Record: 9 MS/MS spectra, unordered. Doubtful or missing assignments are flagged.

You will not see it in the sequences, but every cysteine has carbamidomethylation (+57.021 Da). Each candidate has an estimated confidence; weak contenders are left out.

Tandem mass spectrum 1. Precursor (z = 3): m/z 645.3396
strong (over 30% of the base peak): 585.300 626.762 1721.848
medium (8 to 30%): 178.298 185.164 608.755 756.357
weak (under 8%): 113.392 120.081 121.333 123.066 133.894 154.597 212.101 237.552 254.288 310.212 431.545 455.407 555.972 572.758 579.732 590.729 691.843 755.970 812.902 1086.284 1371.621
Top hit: not identified
Precursor neutral mass: 1932.997 Da

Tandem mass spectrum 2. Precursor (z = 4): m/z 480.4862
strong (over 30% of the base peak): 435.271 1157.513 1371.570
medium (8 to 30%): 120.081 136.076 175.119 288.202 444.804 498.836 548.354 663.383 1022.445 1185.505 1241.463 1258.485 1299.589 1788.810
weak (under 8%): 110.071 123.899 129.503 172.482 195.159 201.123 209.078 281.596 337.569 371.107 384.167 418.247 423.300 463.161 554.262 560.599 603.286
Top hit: IQEGVESLAGYADIFLR + a calcium ion in place of two protons (+37.947 Da) (site open)
Match probability: 0.40
Precursor neutral mass: 1917.916 Da
Peak annotations: 120.081: immonium F | 136.076: immonium Y | 175.119: y1 | 201.123: internal-SL | 288.202: y2 | 418.247: y3-NH3 | 435.271: y3 | 548.354: y4 | 663.383: y5 | 1022.445: b10 | 1157.513: a11 | 1185.505: b11 | 1371.570: b13 | 1788.810: y16-NH3

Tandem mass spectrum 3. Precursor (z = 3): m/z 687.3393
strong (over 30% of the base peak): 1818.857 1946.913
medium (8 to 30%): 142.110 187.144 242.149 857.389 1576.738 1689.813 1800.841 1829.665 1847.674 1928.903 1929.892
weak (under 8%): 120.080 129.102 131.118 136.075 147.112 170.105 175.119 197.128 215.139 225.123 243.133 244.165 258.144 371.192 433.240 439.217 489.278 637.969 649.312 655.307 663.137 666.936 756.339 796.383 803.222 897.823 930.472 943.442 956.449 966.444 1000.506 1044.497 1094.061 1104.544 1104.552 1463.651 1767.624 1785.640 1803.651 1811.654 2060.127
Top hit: IQEIIEQLDVTTSEYEK + a sodium ion in place of a proton (+21.982 Da) (site open)
Match probability: 0.90
Source protein: 60 kDa heat shock protein, mitochondrial (HSPD1, P10809); Protein positions: 371-387; Precursor neutral mass: 2058.996 Da
Peak annotations: 129.102: y1-H2O | 136.075: immonium Y | 147.112: y1 | 215.139: internal-EI-CO | 225.123: b2-NH3 | 242.149: b2 | 243.133: internal-EI | 258.144: y2-H2O | 371.192: b3 | 439.217: y3 | 756.339: y6 | 857.389: y7 | 956.449: y8 | 1104.552: b9 | 1463.651: y12 | 1576.738: y13 | 1689.813: y14 | 1800.841: y15-H2O | 1818.857: y15 | 1928.903: y16-H2O | 1929.892: y16-NH3 | 1946.913: y16

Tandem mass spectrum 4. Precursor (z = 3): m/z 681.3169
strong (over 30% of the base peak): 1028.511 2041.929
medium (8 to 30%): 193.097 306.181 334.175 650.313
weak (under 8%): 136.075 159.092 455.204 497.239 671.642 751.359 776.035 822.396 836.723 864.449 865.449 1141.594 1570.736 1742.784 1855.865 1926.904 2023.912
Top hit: DALGDSLQVPVSPSSTTSSR and a calcium ion in place of two protons (+37.947 Da), position not fixed by the fragments
Match probability: 0.40
Precursor neutral mass: 2040.929 Da
Peak annotations: 822.396: y8 | 1742.784: y17 | 1855.865: y18 | 1926.904: y19 | 2041.929: prec

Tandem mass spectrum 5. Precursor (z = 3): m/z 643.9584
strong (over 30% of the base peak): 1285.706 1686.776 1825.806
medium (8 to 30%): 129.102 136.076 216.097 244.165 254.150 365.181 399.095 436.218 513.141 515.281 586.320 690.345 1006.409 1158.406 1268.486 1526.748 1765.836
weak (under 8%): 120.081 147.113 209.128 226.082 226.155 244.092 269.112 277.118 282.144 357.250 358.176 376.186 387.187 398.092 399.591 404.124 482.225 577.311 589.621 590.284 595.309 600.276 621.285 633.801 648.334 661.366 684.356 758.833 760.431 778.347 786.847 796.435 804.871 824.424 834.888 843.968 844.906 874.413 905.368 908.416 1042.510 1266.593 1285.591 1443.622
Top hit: NECFLSHKDDS(+27.99)PDLPK
Match probability: 0.85
PTMs: formylation on S11; Mass error: -2.1 ppm; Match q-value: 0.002; Source protein: Albumin (ALB, P02769); Protein positions: 123-138; Precursor neutral mass: 1928.853 Da
Peak annotations: 120.081: immonium F | 129.102: y1-H2O | 147.113: y1 | 216.097: a2 | 226.082: b2-H2O | 226.155: y2-H2O | 244.092: b2 | 244.165: y2 | 357.250: y3 | 404.124: b3 | 590.284: y10^2 | 633.801: y11^2 | 684.356: y6 | 690.345: y12^2 | 834.888: y14-H2O^2 | 908.416: y15^2 | 1042.510: y9 | 1266.593: y11 | 1526.748: y13 | 1686.776: y14

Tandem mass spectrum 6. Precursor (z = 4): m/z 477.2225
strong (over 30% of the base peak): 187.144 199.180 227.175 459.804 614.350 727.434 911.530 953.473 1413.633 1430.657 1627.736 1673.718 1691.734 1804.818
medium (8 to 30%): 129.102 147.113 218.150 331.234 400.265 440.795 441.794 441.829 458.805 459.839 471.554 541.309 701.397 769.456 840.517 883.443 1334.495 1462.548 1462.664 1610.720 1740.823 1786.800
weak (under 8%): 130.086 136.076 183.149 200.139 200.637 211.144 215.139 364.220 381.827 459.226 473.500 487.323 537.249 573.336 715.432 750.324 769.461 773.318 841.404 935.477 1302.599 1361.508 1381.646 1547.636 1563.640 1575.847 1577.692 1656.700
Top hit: TLNDM(+15.99)RQEYEQLIAK and a calcium ion in place of two protons (+37.947 Da), position not fixed by the fragments
Match probability: 0.90
Source protein: Keratin, type I cytoskeletal 9 (KRT9, P35527); Protein positions: 322-336; Precursor neutral mass: 1904.861 Da
Peak annotations: 129.102: y1-H2O | 130.086: y1-NH3 | 136.076: immonium Y | 147.113: y1 | 187.144: a2 | 200.139: y2-H2O | 215.139: b2 | 218.150: y2 | 331.234: y3 | 1334.495: b10 | 1462.548: b11 | 1462.664: y11 | 1577.692: y12 | 1627.736: y13-CH4SO | 1673.718: y13-H2O | 1691.734: y13 | 1740.823: y14-CH4SO | 1786.800: y14-H2O | 1804.818: y14

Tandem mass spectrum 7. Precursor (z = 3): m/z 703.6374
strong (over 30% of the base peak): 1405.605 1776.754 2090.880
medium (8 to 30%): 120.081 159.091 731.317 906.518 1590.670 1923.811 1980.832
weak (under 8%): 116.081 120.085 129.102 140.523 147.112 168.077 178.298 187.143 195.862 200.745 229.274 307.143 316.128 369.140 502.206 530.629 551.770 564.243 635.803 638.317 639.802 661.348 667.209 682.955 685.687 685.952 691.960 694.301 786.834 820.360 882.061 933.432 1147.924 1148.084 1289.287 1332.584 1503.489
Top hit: QGFWEEFETLQQQECK with a sodium ion in place of a proton (+21.982 Da) (unlocalised)
Match probability: 0.90
Source protein: Tyrosine-protein phosphatase non-receptor type 11 (PTPN11, Q06124); Protein positions: 245-260; Precursor neutral mass: 2107.890 Da
Peak annotations: 120.081: immonium F | 129.102: y1-H2O | 147.112: y1 | 159.091: immonium W | 168.077: b2-H2O | 307.143: y2 | 316.128: b3-NH3 | 502.206: b4-NH3 | 564.243: y4 | 731.317: y11^2 | 786.834: y12-H2O^2 | 820.360: y6 | 1332.584: y10 | 1590.670: y12 | 1776.754: y13 | 1923.811: y14 | 1980.832: y15

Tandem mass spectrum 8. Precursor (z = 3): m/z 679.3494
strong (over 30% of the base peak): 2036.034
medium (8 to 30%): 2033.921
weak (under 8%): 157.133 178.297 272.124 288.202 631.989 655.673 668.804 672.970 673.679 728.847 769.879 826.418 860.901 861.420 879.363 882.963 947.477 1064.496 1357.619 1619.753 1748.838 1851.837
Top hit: AAELIANSLATAGDGLIELR + a calcium ion in place of two protons (+37.947 Da) (site open)
Match probability: 0.40
Precursor neutral mass: 2035.026 Da
Peak annotations: 272.124: b3 | 288.202: y2 | 631.989: y18^3 | 655.673: y19^3 | 673.679: prec-NH3^3 | 769.879: y15^2 | 826.418: y16^2 | 882.963: y17^2 | 947.477: y18^2 | 1064.496: y10-H2O | 1748.838: b18 | 2036.034: prec

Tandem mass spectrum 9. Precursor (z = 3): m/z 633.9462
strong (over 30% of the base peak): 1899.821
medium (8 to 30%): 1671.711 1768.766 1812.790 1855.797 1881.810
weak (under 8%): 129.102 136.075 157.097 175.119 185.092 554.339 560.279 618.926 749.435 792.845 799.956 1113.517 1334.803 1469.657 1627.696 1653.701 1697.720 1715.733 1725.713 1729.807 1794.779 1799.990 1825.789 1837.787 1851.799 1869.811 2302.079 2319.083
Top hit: not identified
Precursor neutral mass: 1898.817 Da

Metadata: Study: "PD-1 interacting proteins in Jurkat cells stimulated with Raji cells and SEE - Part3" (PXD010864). Biological source: Homo sapiens. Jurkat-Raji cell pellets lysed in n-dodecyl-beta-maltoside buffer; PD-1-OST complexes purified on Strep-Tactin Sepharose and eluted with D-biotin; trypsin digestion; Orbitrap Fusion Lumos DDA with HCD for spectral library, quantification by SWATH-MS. Digestion was done with trypsin. What were the spectra measured on? Orbitrap Fusion Lumos. Charge deconvolution was applied to those fragments whose charge was readable.